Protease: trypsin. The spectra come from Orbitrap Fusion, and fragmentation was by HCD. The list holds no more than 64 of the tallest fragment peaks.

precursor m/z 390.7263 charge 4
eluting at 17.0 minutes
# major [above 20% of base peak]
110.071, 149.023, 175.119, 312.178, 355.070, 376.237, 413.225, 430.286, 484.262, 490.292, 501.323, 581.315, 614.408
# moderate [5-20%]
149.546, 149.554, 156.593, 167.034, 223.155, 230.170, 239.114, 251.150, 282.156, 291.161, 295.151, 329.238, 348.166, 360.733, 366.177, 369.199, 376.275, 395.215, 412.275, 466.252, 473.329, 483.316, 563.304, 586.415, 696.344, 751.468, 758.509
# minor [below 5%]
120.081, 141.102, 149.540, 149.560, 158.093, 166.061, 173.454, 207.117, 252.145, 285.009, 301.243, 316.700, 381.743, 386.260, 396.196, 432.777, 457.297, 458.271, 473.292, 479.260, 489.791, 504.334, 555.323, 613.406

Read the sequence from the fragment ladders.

With a charge of 4+, the precursor at m/z 390.7263 amounts to 1558.876 Da as a neutral molecule.

The y series is read from the C-terminus and starts from water plus a proton (19.018):
y1 175.119: +156.101 = R
y2 312.178: +137.059 = H
y3 413.225: +101.047 = T
y4 484.262: +71.037 = A
y5 581.315: +97.053 = P
y6 696.344: +115.029 = D
How far from the last y ion to MH+? 863.54 = a gap (residues unknown)

The b-ion series, read from the N-terminus, with a start of 1.007 (one proton):
b1 329.238: +328.231 = V with the terminal +229.16
b2 430.286: +101.048 = T
b3 501.323: +71.037 = A
b4 614.408: +113.085 = L/I
b5 751.468: +137.060 = H

Across the two ladders, b 751.468 to the complement of y 696.344: 113.08 = L/I

The spectrum matches (tmt)-VTAIHIDPATHR, whose calculated mass is 1558.878 Da. The steps do not tell L from I, so the letters chosen there are not shown by the ladders.

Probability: 99%
Labelled peaks:
110.07 → imm H
156.59 → y2++
158.09 → y1-NH3
175.12 → y1
207.12 → y3++
223.16 → IH-CO internal
230.17 → intact tag
239.11 → TH internal
251.15 → IH internal
282.16 → y5-H2O++
291.16 → y5++
295.15 → y2-NH3
301.24 → a1
312.18 → y2
329.24 → b1
366.18 → HID internal
376.24 → b5++
395.22 → y3-H2O
396.20 → y3-NH3
412.28 → b2-H2O
413.23 → y3
430.29 → b2
432.78 → b6++
466.25 → y4-H2O
473.33 → a3
479.26 → IHID internal
483.32 → b3-H2O
484.26 → y4
490.29 → b7++
501.32 → b3
563.30 → y5-H2O
581.32 → y5
586.42 → a4
614.41 → b4
696.34 → y6
751.47 → b5